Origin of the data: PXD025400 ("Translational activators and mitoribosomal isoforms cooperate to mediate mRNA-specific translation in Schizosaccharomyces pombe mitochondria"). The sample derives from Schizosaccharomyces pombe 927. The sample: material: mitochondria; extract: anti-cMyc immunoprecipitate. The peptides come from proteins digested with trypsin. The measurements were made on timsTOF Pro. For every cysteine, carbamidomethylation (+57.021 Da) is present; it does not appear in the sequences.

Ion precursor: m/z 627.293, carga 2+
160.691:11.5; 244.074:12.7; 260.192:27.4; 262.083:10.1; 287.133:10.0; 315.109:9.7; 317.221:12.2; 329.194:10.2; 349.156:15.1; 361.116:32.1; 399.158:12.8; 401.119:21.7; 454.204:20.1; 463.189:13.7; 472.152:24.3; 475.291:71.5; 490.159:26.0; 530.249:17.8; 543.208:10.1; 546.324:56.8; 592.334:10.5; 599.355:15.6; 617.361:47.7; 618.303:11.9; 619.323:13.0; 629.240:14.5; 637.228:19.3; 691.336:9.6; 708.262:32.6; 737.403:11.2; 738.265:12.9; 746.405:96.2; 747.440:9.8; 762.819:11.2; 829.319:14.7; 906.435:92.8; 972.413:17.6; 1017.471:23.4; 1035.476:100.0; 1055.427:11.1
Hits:
1) FAECEAAGSAIK (0.99)
Formula: C53H84N14O19S
Calculated monoisotopic mass: 1252.5758 Da
Cleavages seen: 6 of 11
Species: Schizosaccharomyces pombe
Neutral mass: 1252.571 Da
Residues whose order the peaks leave open: F1-A2, G8-K12
Ions assigned: int AAGS (287.133), int AEC (361.116), y5 (475.291), int AECE (490.159), y6 (546.324), y7-H2O (599.355), y7 (617.361), b5 (637.228), b6 (708.262), y8 (746.405), y9 (906.435), y10-H2O (1017.471), y10 (1035.476)